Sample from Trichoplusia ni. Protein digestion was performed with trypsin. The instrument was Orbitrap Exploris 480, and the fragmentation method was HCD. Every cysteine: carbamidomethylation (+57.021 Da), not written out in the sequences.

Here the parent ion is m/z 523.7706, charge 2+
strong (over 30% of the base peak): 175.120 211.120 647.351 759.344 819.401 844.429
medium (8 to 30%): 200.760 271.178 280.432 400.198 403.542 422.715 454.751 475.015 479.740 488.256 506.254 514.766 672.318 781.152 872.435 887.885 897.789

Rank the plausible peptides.
ARGDSNASLR
Assignment confidence: 0.99

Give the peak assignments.
ion	m/z
y(1)	175.120
b(2)-NH3	211.120
y(2)-NH3	271.178
b(4)	400.198
y(9)-NH3^2+	479.740
y(9)^2+	488.256
p-H2O^2+	514.766
y(6)	647.351
b(7)	672.318
b(8)	759.344
y(8)	819.401
a(9)	844.429
b(9)	872.435

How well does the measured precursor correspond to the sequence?
The calculated m/z equals 523.7705; accordingly, the error equals +0.2 ppm.

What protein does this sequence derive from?
calcium/calmodulin-dependent protein kinase (LOC113502491, A0A7E5WIA4), residues 379 to 388.